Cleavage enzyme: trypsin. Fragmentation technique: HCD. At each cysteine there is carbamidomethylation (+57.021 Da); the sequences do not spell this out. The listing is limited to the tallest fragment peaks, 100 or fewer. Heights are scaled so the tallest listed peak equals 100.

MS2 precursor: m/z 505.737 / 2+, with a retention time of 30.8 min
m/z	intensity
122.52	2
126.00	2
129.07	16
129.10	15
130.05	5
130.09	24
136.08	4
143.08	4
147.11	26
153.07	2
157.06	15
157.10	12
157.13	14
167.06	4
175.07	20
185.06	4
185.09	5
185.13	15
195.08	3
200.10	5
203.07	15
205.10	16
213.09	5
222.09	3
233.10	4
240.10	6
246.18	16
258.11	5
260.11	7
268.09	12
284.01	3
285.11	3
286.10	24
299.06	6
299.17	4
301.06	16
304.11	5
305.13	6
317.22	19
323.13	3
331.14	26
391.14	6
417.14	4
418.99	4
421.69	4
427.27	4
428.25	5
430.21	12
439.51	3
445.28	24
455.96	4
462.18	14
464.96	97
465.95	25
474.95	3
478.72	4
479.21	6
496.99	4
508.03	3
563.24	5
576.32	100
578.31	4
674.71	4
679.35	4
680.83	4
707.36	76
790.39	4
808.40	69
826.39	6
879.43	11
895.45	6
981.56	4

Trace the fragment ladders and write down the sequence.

The neutral mass is 1009.459 Da for the 2+ precursor at m/z 505.737.

Here is the y series, read from the C-terminus and starting from water plus a proton (19.018):
y1 147.11: +128.09 = K
y2 246.18: +99.07 = V
y3 317.22: +71.04 = A
y4 445.28: +128.06 = Q
y5 576.32: +131.04 = M
y6 707.36: +131.04 = M
y7 808.40: +101.04 = T
Delta (MH+ - last y): 202.07 = a mass that would fit A + M, or D + S

b ladder, read from the N-terminal end, beginning with a proton (1.007):
b2 203.07: +202.06 = a mass that would fit A + M, or D + S
b3 304.11: +101.04 = T

From these steps alone: (202.06 Da)TMMQAVK.

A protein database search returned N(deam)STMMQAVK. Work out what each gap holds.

The gap of 202.06 is N(deam)S, calculated 202.059.
The whole peptide comes to 1009.457 Da, against 1009.459 measured.

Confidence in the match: 0.99
Matched peaks: 129.10 [y1-H2O], 130.09 [y1-NH3], 147.11 [y1], 175.07 [a2], 185.06 [b2-H2O], 200.10 [int. QA], 203.07 [b2], 205.10 [int. TM-CO], 233.10 [int. TM], 246.18 [y2], 260.11 [int. MQ], 286.10 [b3-H2O], 299.17 [int. QAV], 304.11 [b3], 317.22 [y3], 331.14 [int. MQA], 417.14 [b4-H2O], 427.27 [y4-H2O], 428.25 [y4-NH3], 430.21 [int. MQAV], 445.28 [y4], 462.18 [int. MMQA], 576.32 [y5], 707.36 [y6], 808.40 [y7]